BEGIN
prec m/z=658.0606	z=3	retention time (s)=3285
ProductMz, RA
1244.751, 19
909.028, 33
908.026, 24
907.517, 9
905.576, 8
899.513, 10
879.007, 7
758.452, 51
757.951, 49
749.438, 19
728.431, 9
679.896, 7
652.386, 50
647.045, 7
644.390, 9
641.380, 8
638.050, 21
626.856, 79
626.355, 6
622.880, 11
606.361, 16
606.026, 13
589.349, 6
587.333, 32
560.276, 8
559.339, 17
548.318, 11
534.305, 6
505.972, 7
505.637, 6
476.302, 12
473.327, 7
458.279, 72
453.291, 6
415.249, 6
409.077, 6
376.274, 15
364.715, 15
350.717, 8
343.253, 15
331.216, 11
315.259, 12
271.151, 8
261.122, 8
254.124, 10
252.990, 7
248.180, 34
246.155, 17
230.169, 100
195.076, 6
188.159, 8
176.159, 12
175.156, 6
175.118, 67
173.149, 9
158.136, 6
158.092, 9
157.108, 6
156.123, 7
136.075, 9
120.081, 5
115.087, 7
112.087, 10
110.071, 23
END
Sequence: [+229.1629]-IDNRPLEK[+229.1629]PYIR [99%]
Theoretical neutral mass: 1971.1671 Da | Error: -3.6 ppm | Share of listed intensity explained: 50% | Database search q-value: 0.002 | Protein match: Protein PRRC2C (Prrc2c, Q3TLH4) | Order not shown by the fragments: N3-R4, P5-E7, P9-I11
Peak labels: 175.118 y1+; 548.318 y4+; 905.576 y5+; 453.291 y5++; 1244.751 y8+; 622.880 y8++; 757.951 y10++; 505.637 y10+++; 343.253 b1+; 458.279 b2+; 364.715 b4++; 534.305 b7++; 157.108 y1-H2O+; 158.092 y1-NH3+; 749.438 y10-NH3++; 315.259 a1+; 652.386 precursor-NH3+++; 112.087 imm R-NH3; 136.075 imm Y; 230.169 tag ion; 505.972 y10+++ 13C; 758.452 y10++ 13C

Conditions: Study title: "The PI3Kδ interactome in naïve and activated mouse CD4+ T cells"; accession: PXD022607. The analysed material came from Mus musculus. Conditions of this sample: material: CD4+ T cell blasts; extract: streptavidin affinity purification; mixed: p110δ-AviTag vs control pull-down, unstimulated vs TCR-stimulated. Proteins were proteolysed with trypsin. The peptide ions were fragmented by HCD; the mass spectrometer was Q Exactive Plus.